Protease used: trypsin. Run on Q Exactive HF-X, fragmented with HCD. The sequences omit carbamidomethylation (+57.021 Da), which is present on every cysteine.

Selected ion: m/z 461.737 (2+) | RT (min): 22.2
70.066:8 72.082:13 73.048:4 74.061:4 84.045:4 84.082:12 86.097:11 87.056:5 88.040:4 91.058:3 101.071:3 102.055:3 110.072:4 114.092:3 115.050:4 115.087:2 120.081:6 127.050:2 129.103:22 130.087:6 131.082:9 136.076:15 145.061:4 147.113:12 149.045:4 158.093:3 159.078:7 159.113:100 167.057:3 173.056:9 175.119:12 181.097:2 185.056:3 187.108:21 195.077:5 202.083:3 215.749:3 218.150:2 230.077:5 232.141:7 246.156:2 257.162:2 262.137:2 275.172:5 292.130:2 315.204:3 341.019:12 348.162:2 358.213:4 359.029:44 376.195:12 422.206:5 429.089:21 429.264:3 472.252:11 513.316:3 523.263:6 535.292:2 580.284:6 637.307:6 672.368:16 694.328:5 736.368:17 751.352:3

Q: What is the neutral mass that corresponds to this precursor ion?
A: From (m/z − 1.00728) × 2 we get 921.459 Da.

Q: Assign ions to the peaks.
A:
| m/z | ion |
|---|---|
| 147.113 | y1 |
| 218.150 | y2 |
| 275.172 | y3 |
| 422.206 | y4 |
| 535.292 | y5 |
| 736.368 | y7 |
| 187.108 | b2 |
| 129.103 | y1-H2O |
| 130.087 | y1-NH3 |
| 257.162 | y3-H2O |
| 672.368 | y7-CH4SO |
| 159.113 | a2 |
| 72.082 | imm V |
| 84.082 | imm K-NH3 |
| 86.097 | imm L/I |
| 87.056 | imm N |

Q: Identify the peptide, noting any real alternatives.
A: SVSNIM[Oxidation]GAK
Assignment confidence: near certain
Probable co-eluting peptide: DGGGGGFGGSR (2+, m/z 462.20): b2 173.056, y1 175.119, b3 230.077, y4 376.195, y5 523.263, y6 580.284, y7 637.307, y8 694.328, y9 751.352